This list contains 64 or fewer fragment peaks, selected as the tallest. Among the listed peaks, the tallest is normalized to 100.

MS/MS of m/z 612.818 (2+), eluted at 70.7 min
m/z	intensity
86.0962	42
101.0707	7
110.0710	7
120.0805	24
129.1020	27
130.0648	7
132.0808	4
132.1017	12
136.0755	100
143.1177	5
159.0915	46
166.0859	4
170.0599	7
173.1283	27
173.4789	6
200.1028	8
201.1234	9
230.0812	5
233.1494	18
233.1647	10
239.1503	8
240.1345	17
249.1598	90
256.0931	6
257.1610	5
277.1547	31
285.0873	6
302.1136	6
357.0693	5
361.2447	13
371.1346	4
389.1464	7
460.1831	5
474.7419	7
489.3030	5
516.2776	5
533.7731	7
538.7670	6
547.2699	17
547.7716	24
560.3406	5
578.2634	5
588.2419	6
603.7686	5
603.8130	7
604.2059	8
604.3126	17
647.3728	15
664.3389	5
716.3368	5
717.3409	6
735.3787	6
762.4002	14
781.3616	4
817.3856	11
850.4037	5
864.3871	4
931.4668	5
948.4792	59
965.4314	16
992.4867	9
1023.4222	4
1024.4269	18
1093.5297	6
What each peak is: 86.0962: immonium L/I; 101.0707: immonium Q; 132.1017: y1; 136.0755: immonium Y; 159.0915: immonium W; 200.1028: internal AQ; 233.1494: y2; 249.1598: a2; 257.1610: internal QK; 277.1547: b2; 302.1136: internal WD; 361.2447: y3; 371.1346: internal WDS-H2O; 389.1464: internal WDS; 460.1831: internal WDSA; 474.7419: y8 2+; 489.3030: y4; 547.2699: b9 2+; 560.3406: y5; 578.2634: b4; 603.8130: p-H2O 2+; 647.3728: y6; 762.4002: y7; 864.3871: b7; 948.4792: y8; 992.4867: b8; 1093.5297: b9
Candidates, best first: {"YIWDSAQKTL": 0.99}
Modified residues: none | Chemical formula: C57H85N13O17 | Intensity explained: 61% | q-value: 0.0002 | Protein's organism: Homo sapiens | Order taken from the database: Y1-I2

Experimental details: Organism of origin: Homo sapiens. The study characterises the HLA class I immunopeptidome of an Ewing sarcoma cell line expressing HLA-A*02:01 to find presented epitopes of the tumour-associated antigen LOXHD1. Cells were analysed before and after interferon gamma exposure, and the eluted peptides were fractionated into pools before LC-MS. Peptides analyzed as is, no protease digest. Fragmentation by HCD; spectra measured on Orbitrap Fusion.